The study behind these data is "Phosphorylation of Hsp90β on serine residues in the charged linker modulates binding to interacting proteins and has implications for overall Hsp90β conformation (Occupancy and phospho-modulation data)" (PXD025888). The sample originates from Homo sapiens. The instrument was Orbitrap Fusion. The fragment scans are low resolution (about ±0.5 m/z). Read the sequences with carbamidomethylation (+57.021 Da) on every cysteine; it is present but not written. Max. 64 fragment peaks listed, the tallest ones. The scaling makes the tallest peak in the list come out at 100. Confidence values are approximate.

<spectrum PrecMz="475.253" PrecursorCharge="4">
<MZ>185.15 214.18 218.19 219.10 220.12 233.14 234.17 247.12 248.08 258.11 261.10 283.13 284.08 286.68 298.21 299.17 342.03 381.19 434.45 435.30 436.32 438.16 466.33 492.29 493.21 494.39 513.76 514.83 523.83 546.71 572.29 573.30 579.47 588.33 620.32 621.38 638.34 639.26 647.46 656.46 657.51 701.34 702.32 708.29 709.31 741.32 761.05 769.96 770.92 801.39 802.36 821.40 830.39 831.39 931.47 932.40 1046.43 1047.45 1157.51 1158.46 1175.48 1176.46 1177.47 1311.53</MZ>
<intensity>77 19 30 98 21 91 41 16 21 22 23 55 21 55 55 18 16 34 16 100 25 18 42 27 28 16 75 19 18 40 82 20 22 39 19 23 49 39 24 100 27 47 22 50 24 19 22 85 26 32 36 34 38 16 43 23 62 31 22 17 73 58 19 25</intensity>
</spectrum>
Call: IFVGGIK(+8)EDTEEHHLR(+10) (low); else LFVGGIK(+8)EDTEEHHLR(+10) (low)
Fragment matches (first sequence):
y1+: 185.15
y2+: 298.21
y3+: 435.30
y3++: 218.19
y4+: 572.29
y4++: 286.68
y5+: 701.34
y6+: 830.39
y7+: 931.47
y7++: 466.33
y8+: 1046.43
y8++: 523.83
y9+: 1175.48
y9++: 588.33
y10+: 1311.53
y10++: 656.46
y10+++: 438.16
y12++: 741.32
y13++: 769.96
y13+++: 513.76
y14+++: 546.71
b2+: 261.10
b14++: 801.39
y9-H2O+: 1157.51
y9-H2O++: 579.47
y10-H2O++: 647.46
y13-H2O++: 761.05
a2+: 233.14
y3+ M+1: 436.32
y4+ M+1: 573.30
y5+ M+1: 702.32
y6+ M+1: 831.39
y7+ M+1: 932.40
y8+ M+1: 1047.45
y9-H2O+ M+1: 1158.46
y9+ M+1: 1176.46